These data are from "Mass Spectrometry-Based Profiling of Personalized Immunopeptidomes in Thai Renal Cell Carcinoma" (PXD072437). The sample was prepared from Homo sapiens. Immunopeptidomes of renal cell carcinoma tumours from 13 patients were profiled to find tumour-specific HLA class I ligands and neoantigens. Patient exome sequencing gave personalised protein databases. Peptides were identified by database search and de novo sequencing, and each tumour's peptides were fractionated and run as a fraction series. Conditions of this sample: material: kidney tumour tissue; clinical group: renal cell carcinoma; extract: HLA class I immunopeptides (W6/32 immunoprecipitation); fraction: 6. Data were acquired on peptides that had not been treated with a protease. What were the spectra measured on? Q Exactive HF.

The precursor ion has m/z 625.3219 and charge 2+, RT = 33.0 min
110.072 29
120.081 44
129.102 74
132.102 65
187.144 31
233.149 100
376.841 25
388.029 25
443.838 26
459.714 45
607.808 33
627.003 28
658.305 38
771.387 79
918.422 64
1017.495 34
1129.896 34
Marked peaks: 132.102 y1 | 233.149 y2 | 459.714 b8^2 | 658.305 b6 | 771.387 b7 | 918.422 b8 | 1017.495 b9
Top candidate: KEAVDDIM[Oxidation]VTL
Match probability: 99%
Chemical formula: C53H92N12O20S | Calculated monoisotopic mass: 1248.6272 Da | From protein: Talin-2 (TLN2, Q9Y4G6) | Location: 1805-1815 | Organism: Homo sapiens | Neutral mass: 1248.629 Da | Residues the ladder does not order: K1-D6